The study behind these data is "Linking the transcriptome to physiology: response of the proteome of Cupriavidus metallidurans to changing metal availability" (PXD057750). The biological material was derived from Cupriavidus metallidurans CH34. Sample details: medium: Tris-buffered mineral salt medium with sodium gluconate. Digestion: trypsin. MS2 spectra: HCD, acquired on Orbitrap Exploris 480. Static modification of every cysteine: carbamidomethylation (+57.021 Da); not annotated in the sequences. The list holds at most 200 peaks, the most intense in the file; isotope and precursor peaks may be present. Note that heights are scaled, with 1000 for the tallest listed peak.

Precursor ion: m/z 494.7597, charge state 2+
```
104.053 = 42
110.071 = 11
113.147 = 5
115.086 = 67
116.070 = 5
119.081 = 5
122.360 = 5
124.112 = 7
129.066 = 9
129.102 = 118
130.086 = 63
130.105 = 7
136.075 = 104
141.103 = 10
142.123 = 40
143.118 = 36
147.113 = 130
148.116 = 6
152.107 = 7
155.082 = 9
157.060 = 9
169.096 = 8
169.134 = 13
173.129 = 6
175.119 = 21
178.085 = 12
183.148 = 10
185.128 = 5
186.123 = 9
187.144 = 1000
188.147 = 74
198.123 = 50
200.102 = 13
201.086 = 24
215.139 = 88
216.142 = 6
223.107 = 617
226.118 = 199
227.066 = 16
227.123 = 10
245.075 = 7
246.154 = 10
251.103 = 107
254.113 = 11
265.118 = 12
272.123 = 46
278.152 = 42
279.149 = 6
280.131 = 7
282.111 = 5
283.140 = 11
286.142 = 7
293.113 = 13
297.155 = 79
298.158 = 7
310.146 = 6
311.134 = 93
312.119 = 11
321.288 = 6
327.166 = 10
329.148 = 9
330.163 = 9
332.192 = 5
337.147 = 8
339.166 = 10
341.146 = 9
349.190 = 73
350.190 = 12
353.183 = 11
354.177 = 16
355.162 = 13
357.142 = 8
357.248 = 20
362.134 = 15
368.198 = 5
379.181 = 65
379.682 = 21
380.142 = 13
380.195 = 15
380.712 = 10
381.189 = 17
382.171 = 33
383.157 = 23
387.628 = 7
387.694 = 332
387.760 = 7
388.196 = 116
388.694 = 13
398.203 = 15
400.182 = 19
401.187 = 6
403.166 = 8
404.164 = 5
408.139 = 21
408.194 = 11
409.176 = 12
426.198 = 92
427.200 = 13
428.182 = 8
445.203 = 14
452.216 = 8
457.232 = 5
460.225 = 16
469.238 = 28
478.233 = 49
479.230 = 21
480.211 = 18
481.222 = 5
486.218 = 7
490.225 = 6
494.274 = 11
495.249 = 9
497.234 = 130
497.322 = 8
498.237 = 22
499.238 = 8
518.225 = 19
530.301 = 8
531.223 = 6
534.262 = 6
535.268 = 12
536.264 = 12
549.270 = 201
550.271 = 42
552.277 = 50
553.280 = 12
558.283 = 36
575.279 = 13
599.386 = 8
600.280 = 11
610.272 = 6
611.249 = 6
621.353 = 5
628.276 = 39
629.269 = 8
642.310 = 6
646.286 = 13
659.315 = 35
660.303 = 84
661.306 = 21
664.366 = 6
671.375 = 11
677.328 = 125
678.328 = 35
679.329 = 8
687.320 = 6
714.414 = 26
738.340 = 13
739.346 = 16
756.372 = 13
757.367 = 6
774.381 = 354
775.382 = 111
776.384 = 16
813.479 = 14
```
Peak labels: imm(M) (104.053) | y1-18 (129.102) | y1-17 (130.086) | y1-18 M+1 (130.105) | y1 (147.113) | y1 M+1 (148.116) | a2 (187.144) | a2 M+1 (188.147) | internal PQ-28 (198.123) | internal QA (200.102) | internal AE (201.086) | b2 (215.139) | b2 M+1 (216.142) | internal PQ (226.118) | internal PQ M+1 (227.123) | internal AEA-18 (254.113) | internal AEA (272.123) | y2 (278.152) | internal PQA (297.155) | internal PQA M+1 (298.158) | internal QAE-18 (311.134) | internal QAE (329.148) | y6-18^2+ (330.163) | y6^2+ (339.166) | y3 (349.190) | y3 M+1 (350.190) | y7-17^2+ (379.181) | y7-17^2+ M+1 (379.682) | y7^2+ (387.694) | y7^2+ M+1 (388.196) | y7^2+ M+2 (388.694) | internal QAEA (400.182) | internal QAEA M+1 (401.187) | internal AEAM (403.166) | internal PQAE (426.198) | internal PQAE M+1 (427.200) | y4-18 (460.225) | y4 (478.233) | internal PQAEA (497.234) | internal PQAEA M+1 (498.237) | internal PQAEA M+2 (499.238) | y5 (549.270) | y5 M+1 (550.271) | internal PQAEAM (628.276) | y6-18 (659.315) | y6-17 (660.303) | y6-17 M+1 (661.306) | y6 (677.328) | y6 M+1 (678.328) | y6 M+2 (679.329) | y7-18 (756.372) | y7 (774.381) | y7 M+1 (775.382) | y7 M+2 (776.384)
Proposed peptide: TIPQAEAMK [99%]
Mods: none
Chemical formula: C42H73N11O14S
Bonds covered: 7 of 8
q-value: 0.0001
Source protein: Adenylate kinase (adk, Q1LR08)
Position in protein: 89-97
Species: Cupriavidus metallidurans